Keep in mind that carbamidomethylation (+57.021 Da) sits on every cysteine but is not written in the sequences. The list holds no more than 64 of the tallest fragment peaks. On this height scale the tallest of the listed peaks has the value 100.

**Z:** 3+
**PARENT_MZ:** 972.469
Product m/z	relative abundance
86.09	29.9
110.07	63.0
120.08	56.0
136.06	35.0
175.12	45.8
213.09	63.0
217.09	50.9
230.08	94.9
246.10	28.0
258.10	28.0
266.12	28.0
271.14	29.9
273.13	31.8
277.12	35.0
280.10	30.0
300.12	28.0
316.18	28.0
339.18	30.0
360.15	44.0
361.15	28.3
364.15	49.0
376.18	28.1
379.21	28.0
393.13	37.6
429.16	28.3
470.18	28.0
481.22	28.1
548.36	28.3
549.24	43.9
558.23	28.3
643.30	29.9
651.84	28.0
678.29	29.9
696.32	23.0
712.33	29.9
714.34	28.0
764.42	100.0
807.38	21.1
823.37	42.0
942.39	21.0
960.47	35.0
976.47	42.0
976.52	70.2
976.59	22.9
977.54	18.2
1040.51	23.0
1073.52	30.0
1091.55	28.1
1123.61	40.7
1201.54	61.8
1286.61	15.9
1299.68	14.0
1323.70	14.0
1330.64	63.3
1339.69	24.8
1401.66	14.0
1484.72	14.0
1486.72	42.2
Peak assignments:
  548.36 y4
  764.42 y6 +SE
  976.52 y8 +PD
  1486.72 y12
  230.08 b2 +DN
  823.37 b7
  1073.52 b9 +HL
  1330.64 b11 +QE
  549.24 b5-H2O
  678.29 b6-NH3
  300.12 int. PDS
  379.21 int. QHL
  86.09 L/I immonium
  110.07 H immonium
  120.08 F immonium
Hits:
1. DNLSHQQHLQEVFSEFPDSEFLLR [90%]
Modifications: none; Monoisotopic mass: 2914.3886 Da; Share of listed intensity explained: 36%; Precursor neutral mass: 2914.385 Da; Order not shown by the fragments: D1-N2, L3-Q7, H8-L9, Q10-E11, F13-F16, P17-D18, S19-E20, F21-R24

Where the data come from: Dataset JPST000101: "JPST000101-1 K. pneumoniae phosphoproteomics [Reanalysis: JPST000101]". Biological source: Klebsiella pneumoniae. Recorded for this sample: extract: phosphopeptide enrichment. Proteins were cut into peptides with trypsin. Mass spectrometer: TripleTOF 5600.